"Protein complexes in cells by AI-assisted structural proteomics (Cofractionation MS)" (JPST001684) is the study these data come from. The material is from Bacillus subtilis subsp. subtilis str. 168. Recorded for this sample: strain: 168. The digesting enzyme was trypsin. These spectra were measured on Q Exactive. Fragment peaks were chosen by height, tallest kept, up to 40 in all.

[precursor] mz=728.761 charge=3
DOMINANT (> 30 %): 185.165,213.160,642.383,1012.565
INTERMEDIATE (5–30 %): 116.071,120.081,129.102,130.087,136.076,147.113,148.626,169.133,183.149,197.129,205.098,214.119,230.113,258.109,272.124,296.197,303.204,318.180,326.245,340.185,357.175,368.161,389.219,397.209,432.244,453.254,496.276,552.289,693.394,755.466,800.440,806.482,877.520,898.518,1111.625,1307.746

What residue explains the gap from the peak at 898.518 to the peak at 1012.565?
The two peaks differ by 114.047; this matches asparagine (N), residue mass 114.043.

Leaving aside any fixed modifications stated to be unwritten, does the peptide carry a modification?
Yes, it bears methylation on E13.

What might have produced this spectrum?
LVIYGFLAPVVNE[Methyl]LPIEGVK
Assignment confidence: 90%

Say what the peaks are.
642.383 y6 | 213.160 b2 | 185.165 a2 | 1012.565 y9 | 755.466 y7 | 197.129 int(PV) | 1111.625 y10 | 169.133 int(PV-CO) | 303.204 y3 | 432.244 y4 | 1307.746 y12 | 877.520 b8 | 136.076 immonium Y | 318.180 int(GFL) | 120.081 immonium F | 129.102 y1-H2O | 898.518 y8 | 340.185 int(PIE) | 496.276 int(PIEGV) | 326.245 b3 | 130.087 y1-NH3 | 147.113 y1 | 296.197 int(PVV) | 357.175 int(VNE[Methyl]) | 806.482 b7 | 389.219 int(GFLA) | 397.209 int(PIEG) | 230.113 int(NE[Methyl]-CO) | 258.109 int(NE[Methyl]) | 368.161 int(YGF) | 214.119 int(VN) | 205.098 int(GF) | 693.394 b6

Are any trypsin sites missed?
None were missed.

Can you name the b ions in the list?
b2, b3, b6, b7 and b8.

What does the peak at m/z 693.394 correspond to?
The peak at m/z 693.394 is assigned to b6, which represents the first 6 residues (LVIYGF), charge 1+.

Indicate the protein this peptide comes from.
Iron-sulfur cluster assembly protein SufD (sufD, O32165), residues 406 to 425.